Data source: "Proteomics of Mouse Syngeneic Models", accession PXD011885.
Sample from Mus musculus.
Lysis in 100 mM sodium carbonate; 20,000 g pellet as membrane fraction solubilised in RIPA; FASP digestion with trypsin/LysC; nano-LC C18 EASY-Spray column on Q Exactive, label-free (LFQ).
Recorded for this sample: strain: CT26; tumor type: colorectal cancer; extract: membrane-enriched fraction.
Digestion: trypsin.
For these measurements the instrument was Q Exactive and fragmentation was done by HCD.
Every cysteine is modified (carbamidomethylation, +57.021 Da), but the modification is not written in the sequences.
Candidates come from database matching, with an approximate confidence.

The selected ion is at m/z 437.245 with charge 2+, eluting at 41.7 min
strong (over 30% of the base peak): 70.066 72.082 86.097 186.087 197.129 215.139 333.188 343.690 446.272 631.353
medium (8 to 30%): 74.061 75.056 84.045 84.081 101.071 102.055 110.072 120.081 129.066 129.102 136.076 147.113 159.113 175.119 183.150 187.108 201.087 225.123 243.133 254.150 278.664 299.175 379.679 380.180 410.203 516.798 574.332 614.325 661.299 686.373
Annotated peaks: 74.061 is imm(T); 84.045 is imm(E-H2O); 86.097 is imm(L/I); 101.071 is imm(Q); 102.055 is a1; 175.119 is y1; 186.087 is int(GQ); 215.139 is a2; 225.123 is b2-H2O; 243.133 is b2; 278.664 is y5-H2O++; 333.188 is y3; 410.203 is b4-H2O; 446.272 is y4; 574.332 is y5; 614.325 is y6-NH3; 631.353 is y6
Putative peptide: ELGQIGTR
Probability correct: 0.99
Molecular formula: C36H64N12O13
Intensity explained: 51%
Bond coverage: 5 of 7
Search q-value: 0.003
Taxon: Mus musculus
Stretches of unproven order: E1-L2, G6-T7